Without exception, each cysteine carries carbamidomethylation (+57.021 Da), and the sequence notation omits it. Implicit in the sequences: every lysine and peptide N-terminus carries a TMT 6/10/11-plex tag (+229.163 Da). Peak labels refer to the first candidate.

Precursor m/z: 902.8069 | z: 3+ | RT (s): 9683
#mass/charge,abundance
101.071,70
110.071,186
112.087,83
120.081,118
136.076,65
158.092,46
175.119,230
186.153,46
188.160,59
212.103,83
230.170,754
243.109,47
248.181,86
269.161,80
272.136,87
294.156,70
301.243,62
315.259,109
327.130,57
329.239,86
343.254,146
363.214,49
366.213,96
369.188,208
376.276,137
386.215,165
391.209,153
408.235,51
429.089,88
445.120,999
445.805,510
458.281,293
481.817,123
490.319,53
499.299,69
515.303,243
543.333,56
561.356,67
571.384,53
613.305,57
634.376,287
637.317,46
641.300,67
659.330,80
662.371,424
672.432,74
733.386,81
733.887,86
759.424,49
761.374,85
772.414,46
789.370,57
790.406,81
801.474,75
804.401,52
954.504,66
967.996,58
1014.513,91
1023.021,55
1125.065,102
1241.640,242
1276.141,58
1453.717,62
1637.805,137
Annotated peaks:
175.12: y1
386.22: y3
499.30: y4
659.33: y5
772.41: y6
1014.51: y8
1241.64: y10
1453.72: y12
1637.81: y14
1023.02: y18++
1125.07: y20++
343.25: b1
458.28: b2
515.30: b3
662.37: b4
759.42: b5
733.39: b12++
790.41: b13++
968.00: b16++
158.09: y1-NH3
272.14: y2-NH3
369.19: y3-NH3
315.26: a1
634.38: a4
327.13: internal-PDN
408.24: internal-PPGR
101.07: immonium Q
112.09: immonium R-NH3
120.08: immonium F
230.17: tag ion
733.89: b12++ isotope
Assignment: LDGFPPGRPSPDNLNQICLPNR
Assignment confidence: secure, 99%
Next best: -
Modifications: only the fixed ones
Error: +2.9 ppm
Bonds covered: 15 of 21
Species: Homo sapiens
Measured neutral mass: 2705.399 Da
Residues whose order the peaks leave open: P6-R8, P9-S10, P11-D12, N15-Q16, P20-N21

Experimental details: Species of origin: Homo sapiens. Sample details: material: seminal plasma. The peptides come from proteins digested with trypsin. The instrument was LTQ Orbitrap Velos, and the fragmentation method was HCD.